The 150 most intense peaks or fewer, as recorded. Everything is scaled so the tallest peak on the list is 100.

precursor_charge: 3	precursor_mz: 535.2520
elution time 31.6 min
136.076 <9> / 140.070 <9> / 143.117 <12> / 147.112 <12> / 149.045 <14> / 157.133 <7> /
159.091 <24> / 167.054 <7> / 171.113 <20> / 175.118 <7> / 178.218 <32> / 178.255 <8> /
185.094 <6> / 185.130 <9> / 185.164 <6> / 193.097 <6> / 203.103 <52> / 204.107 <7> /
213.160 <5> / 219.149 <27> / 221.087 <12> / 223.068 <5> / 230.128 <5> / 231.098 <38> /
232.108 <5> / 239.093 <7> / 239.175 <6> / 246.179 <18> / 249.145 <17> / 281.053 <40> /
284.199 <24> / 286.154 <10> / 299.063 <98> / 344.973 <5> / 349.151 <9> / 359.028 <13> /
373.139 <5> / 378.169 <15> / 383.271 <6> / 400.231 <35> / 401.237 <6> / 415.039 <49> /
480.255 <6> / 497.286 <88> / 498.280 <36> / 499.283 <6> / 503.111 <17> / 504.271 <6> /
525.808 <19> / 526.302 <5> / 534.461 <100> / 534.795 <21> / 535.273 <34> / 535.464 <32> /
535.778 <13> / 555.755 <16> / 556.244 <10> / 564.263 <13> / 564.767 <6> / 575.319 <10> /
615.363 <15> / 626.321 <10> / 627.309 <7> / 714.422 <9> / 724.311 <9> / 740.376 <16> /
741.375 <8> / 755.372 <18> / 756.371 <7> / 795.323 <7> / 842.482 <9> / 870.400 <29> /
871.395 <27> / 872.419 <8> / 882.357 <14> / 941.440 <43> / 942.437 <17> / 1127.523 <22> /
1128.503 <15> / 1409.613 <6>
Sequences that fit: {"TEFVWADGAEHDVK": "high"}
Mods: none
Formula: C72H102N18O24
Monoisotopic mass: 1602.7314 Da
Precursor mass error: +1.7 ppm
Matched intensity: 25%
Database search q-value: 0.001
Measured neutral mass: 1602.734 Da
What each peak is:
mz,ion
147.112,y1
159.091,imm(W)
203.103,a2
204.107,a2 isotope
231.098,b2
246.179,y2
373.139,internal-DGAE
378.169,b3
480.255,y4-H2O
555.755,y10-NH3++
564.263,y10++
564.767,y10++ isotope
627.309,y5
755.372,y7
756.371,y7 isotope
870.400,y8
941.440,y9
942.437,y9 isotope
1127.523,y10
Probable second peptide in the scan: VALVYGQMNEPPGAR, 3+, precursor 534.61. Ions: b2 171.113, y1 175.118, b3 284.199, y4 400.231, y5 497.286, y7 740.376

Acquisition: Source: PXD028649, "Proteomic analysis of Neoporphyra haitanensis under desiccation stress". Organism of origin: Pyropia haitanensis. Proteins were subjected to digestion with trypsin. Instrument = Orbitrap Fusion Lumos; fragmentation = HCD.